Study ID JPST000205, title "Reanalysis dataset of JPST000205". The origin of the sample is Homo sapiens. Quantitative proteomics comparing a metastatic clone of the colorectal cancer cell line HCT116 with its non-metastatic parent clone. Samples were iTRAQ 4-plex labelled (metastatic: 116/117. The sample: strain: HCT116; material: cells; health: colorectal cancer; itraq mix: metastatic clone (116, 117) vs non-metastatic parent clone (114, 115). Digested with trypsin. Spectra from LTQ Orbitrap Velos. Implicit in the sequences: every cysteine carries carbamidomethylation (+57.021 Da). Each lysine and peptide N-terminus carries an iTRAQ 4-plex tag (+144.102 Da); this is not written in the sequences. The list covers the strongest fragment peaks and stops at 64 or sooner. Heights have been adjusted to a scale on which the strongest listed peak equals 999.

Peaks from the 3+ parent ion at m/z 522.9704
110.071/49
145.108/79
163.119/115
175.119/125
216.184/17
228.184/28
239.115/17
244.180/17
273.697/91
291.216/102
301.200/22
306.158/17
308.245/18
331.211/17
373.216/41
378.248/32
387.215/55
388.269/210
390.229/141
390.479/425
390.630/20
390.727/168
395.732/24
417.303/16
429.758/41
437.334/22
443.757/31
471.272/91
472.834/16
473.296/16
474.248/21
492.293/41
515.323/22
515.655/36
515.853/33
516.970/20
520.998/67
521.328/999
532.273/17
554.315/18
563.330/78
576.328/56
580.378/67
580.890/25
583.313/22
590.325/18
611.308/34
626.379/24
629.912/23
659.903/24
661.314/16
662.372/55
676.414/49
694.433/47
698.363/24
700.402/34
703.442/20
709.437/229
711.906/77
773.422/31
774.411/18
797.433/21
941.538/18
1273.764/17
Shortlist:
#1 VYFKDTHPK - 90%
Mods: only the fixed ones | Molecular formula: C66[13C]9H115N16[15N]3O17 | Bond coverage: 5 of 8 | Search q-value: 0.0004 | Protein match: NADH-cytochrome b5 reductase 3 (CYB5R3, P00387) | Taxon: Homo sapiens | Measured neutral mass: 1565.889 Da
Interpreted peaks: 291.22: y1 +K | 388.27: y2 +P | 626.38: y4 +TH | 662.37: y8^2+ | 244.18: b1 +V | 554.32: b3 +YF | 941.54: b5 +KD | 471.27: b5^2+ | 590.33: b7^2+ +TH | 216.18: a1 | 516.97: parent-H2O^3+ | 110.07: Imm-H | 145.11: whole tag